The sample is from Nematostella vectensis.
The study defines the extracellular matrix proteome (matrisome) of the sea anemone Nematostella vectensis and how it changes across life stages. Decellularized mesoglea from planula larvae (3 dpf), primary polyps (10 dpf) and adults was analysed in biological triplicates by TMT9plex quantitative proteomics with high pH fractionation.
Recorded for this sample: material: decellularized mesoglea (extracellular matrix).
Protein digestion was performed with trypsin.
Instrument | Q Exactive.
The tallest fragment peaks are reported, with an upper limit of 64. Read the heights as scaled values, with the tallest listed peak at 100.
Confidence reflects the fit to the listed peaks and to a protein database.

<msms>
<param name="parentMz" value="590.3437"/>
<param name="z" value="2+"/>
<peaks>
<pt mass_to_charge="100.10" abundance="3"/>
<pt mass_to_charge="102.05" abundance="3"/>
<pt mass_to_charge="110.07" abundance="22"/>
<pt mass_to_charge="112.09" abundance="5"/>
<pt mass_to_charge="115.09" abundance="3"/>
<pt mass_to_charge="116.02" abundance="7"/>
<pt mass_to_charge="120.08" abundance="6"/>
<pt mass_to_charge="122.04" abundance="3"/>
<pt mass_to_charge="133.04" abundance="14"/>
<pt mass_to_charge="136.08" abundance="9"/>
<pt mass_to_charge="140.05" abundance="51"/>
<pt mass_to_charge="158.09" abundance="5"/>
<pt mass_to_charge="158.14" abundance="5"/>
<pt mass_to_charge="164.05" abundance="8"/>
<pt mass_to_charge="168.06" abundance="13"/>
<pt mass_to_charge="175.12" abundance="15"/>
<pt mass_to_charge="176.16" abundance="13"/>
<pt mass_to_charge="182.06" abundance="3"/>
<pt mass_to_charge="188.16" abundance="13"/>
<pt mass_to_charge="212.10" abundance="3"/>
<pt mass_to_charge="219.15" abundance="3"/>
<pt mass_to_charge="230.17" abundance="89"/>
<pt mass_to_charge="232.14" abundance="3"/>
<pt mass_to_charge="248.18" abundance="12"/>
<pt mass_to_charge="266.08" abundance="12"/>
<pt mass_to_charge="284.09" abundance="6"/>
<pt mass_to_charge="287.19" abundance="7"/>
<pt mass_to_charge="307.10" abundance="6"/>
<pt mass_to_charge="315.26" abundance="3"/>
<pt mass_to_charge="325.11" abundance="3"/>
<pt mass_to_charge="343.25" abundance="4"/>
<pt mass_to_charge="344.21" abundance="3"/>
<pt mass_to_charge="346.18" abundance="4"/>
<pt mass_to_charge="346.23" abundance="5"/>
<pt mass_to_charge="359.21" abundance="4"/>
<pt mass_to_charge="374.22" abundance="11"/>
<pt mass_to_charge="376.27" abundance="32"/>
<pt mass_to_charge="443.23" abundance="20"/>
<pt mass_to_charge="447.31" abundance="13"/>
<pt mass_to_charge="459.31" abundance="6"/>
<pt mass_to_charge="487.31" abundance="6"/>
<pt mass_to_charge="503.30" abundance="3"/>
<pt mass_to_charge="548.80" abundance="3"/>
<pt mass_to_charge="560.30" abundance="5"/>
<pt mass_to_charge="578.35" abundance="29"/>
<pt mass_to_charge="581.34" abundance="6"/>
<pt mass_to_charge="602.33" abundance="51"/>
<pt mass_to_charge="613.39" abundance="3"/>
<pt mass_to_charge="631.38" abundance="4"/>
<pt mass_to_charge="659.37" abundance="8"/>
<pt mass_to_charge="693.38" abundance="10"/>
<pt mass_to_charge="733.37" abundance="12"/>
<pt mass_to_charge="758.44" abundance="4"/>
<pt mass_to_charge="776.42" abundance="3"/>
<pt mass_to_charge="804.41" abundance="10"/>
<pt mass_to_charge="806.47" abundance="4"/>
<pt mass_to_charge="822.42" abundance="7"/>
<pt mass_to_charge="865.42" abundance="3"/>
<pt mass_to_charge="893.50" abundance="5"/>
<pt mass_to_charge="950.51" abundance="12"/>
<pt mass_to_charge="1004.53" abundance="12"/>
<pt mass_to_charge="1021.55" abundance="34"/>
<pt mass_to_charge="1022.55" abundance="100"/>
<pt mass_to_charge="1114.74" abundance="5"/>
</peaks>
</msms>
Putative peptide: [TMT6plex]-GSLDMAK[TMT6plex]
Confidence: near certain, 99%
Other candidates: nothing close
PTMs: a TMT 6/10/11-plex tag on the N-terminus and a TMT 6/10/11-plex tag on K7 | Formula: C45[13C]8H92N10[15N]2O15S | Calculated monoisotopic mass: 1178.6735 Da | Precursor error: -0.5 ppm | Backbone bonds with an ion: 6 of 6 | Source protein: Saccharopine dehydrogenase [NAD(+), L-lysine-forming] (NEMVEDRAFT_v1g165768, A7S2W5) | Position in protein: 211-217 | Order not shown by the fragments: none
What each peak is:
whole tag	230.17
b4	602.33
y1	376.27
y3	578.35
y2	447.31
b5	733.37
b2	374.22
y4	693.38
b6	804.41
b1	287.19
precursor-H2O²⁺	581.34
b3	487.31
a3	459.31
a2	346.23
y6	893.50
y5	806.47
a6	776.42